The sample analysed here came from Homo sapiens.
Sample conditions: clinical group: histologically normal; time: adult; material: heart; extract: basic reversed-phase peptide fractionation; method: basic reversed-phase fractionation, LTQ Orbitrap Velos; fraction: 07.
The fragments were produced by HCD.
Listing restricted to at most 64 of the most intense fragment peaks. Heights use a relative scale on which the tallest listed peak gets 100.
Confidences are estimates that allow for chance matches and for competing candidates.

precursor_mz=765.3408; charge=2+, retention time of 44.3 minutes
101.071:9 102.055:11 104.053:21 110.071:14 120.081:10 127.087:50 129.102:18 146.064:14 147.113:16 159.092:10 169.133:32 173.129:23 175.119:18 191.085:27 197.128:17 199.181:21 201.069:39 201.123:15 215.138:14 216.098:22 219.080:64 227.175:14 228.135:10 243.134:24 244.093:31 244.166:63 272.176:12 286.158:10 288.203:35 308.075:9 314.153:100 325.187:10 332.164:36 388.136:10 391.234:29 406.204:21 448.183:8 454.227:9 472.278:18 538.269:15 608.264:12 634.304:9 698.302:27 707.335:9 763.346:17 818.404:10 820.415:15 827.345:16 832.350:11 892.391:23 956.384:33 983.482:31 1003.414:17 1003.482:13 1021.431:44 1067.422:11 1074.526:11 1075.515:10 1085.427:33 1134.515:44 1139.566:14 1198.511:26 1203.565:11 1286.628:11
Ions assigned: 314.153 -> b(3)-H2O; 219.080 -> b(2); 244.166 -> y(2); 1021.431 -> y(8)-CH4SO; 1134.515 -> y(9)-CH4SO; 201.069 -> b(2)-H2O; 332.164 -> b(3); 956.384 -> y(7); 1085.427 -> y(8); 391.234 -> y(3); 698.302 -> y(5); 191.085 -> a(2); 1198.511 -> y(9); 243.134 -> internal-LE; 892.391 -> y(7)-CH4SO; 173.129 -> internal-SI-CO; 199.181 -> internal-IL-CO; 104.053 -> Imm-M; 129.102 -> y(1)-H2O; 763.346 -> y(6)-CH4SO; 827.345 -> y(6); 147.113 -> y(1); 538.269 -> y(4); 201.123 -> internal-SI; 227.175 -> internal-IL; 215.138 -> internal-LE-CO; 1067.422 -> y(8)-H2O; 102.055 -> Imm-E; 388.136 -> internal-EEE; 120.081 -> Imm-F; 308.075 -> internal-C(+57.02)M(+15.99); 634.304 -> y(5)-CH4SO
Leading candidate: MSILEEEC(+57.02)M(+15.99)FPK
Confidence in the match: 99%
Modified residues: carbamidomethylation on C8 and oxidation on M9 | Calculated mass: 1528.6612 Da | Mass error: +3.8 ppm | Explained intensity: 62% | Residues whose order the peaks leave open: M1-S2